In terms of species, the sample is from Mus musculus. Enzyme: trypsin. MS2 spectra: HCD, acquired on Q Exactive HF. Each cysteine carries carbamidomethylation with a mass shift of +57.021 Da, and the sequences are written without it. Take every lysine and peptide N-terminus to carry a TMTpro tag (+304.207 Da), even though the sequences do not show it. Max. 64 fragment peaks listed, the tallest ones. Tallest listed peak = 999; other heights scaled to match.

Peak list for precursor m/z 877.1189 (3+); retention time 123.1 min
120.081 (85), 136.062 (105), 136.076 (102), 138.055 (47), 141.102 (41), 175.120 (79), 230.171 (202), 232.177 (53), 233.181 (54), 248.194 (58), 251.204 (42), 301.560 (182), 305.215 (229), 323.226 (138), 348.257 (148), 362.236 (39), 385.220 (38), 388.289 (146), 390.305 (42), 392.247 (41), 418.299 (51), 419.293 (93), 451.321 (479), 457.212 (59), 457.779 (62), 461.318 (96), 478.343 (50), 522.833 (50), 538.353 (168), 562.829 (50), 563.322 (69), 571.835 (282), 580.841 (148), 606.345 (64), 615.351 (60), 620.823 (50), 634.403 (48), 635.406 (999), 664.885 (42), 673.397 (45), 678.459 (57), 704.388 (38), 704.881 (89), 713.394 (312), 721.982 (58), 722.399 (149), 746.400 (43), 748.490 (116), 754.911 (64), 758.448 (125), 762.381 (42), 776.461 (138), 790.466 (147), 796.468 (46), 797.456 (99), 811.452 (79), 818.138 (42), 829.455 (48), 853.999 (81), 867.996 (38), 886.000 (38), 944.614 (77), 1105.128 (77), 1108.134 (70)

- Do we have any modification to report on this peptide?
  Modified: yes (phosphorylation on S2, phosphorylation on S8 and oxidation on M11).

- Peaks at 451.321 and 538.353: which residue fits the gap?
  It works out to 87.032, which fits serine (S) (residue mass 87.032).

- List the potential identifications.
  RS[Phospho]LDRLDS[Phospho]VDM[Oxidation]LLPSK, probability 99%

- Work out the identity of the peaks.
  - 305.215: cleaved tag
- 385.220: int LDR
- 451.321: y1
- 457.779: b5-H3PO4++
- 461.318: b1
- 538.353: y2
- 571.835: b7-H3PO4++
- 620.823: b7++
- 635.406: y3
- 748.490: y4
- 758.448: b4-H3PO4
- 762.381: b10-H3PO4++
- 944.614: y6-CH4SO

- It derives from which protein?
  Disks large-associated protein 4 (Dlgap4, B1AZP2), residues 414 to 429.

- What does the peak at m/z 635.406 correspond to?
  The ion at m/z 635.406 is y3, corresponding to the last 3 residues (PSK), charge 1+.

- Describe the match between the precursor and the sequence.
  The theoretical m/z is 877.1154, which gives an error of +4.0 ppm.

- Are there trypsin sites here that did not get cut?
  2: after R1 and R5.